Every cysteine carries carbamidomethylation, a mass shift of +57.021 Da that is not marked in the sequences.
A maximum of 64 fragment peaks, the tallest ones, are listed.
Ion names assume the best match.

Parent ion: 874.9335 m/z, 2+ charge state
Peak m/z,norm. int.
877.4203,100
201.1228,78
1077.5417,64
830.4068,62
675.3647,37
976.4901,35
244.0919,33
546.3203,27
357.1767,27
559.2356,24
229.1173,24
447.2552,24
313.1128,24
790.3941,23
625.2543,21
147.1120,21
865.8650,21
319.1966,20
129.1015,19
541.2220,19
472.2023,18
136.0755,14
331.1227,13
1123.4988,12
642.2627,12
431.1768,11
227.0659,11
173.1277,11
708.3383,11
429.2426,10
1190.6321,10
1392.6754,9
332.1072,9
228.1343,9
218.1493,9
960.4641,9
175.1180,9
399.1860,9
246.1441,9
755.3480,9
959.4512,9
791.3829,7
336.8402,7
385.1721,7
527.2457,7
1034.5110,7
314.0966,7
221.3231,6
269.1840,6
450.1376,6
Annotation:
129.10: y1-H2O
147.11: y1
201.12: a2
218.15: y2
228.13: int VQ
229.12: b2
244.09: int QD
313.11: int QDS-H2O
314.10: int SN(+0.98)E-H2O
319.20: y3
331.12: int QDS
332.11: int SN(+0.98)E
357.18: b3
429.24: y4-H2O
431.18: int VSN(+0.98)E
447.26: y4
472.20: b4
541.22: b5-H2O
546.32: y5
559.24: b5
675.36: y6
755.35: b7-H2O
790.39: y7
877.42: y8
959.45: b9
976.49: y9
1077.54: y10
1190.63: y11
1392.68: y13
Proposed peptide: DIQDSLTVSN(+0.98)EVQTAK
Conf.: 0.99
Other possibilities: none
Molecular formula: C72H121N19O31
Calculated mass: 1747.8476 Da
Mass error: +2.8 ppm
Cleavages seen: 14 of 15
Source protein: F-actin-capping protein subunit alpha-2 (Capza2, Q3T1K5)
Protein positions: 211-226

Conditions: The sample analysed here came from Rattus norvegicus. Experimental condition: material: bone marrow mesenchymal stem cells (lysate); pull-down: anti-IPO7 antibody; extract: immunoprecipitate. The protease here was trypsin. Instrument of acquisition: Q Exactive. The peak lists were processed by MaxQuant, which moves fragments of known charge to their 1+ m/z.